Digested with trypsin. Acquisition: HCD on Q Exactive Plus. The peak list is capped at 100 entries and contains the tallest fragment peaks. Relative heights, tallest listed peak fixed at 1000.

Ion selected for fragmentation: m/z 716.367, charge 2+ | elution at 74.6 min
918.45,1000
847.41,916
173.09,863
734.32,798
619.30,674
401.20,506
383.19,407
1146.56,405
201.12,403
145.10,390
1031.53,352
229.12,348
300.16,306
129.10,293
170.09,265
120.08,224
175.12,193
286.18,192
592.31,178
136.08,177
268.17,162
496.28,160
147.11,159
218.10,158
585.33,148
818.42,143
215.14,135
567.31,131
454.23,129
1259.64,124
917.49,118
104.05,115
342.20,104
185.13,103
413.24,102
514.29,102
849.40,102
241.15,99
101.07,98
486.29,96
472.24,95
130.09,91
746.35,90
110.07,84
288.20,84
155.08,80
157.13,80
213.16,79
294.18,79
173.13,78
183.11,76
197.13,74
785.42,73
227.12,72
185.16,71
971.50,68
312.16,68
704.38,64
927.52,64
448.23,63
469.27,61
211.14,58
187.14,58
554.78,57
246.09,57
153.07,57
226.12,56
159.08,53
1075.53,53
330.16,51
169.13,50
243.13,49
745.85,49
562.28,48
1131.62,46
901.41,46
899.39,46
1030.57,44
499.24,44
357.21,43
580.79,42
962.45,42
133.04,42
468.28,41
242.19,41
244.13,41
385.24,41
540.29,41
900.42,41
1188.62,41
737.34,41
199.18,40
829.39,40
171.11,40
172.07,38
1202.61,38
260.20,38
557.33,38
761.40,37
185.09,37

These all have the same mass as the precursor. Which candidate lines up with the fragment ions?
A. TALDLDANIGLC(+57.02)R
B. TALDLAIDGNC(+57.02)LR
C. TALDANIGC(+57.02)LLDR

Result: B, TALDLAIDGNC(+57.02)LR.

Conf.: 0.99
Assigned peaks:
133.04 → immonium C(cam)
145.10 → a2
155.08 → b2-H2O
157.13 → internal-AL-CO
172.07 → internal-GN
173.09 → b2
175.12 → y1
185.13 → internal-AL
201.12 → internal-LD-CO
229.12 → internal-LD
268.17 → b3-H2O
286.18 → b3
288.20 → y2
300.16 → internal-ALD
342.20 → internal-LDL
383.19 → b4-H2O
401.20 → b4
413.24 → internal-ALDL
448.23 → y3
486.29 → a5
496.28 → b5-H2O
514.29 → b5
557.33 → a6
562.28 → y4
567.31 → b6-H2O
585.33 → b6
619.30 → y5
734.32 → y6
829.39 → y7-H2O
847.41 → y7
901.41 → y8-NH3
918.45 → y8
1031.53 → y9
1146.56 → y10
1259.64 → y11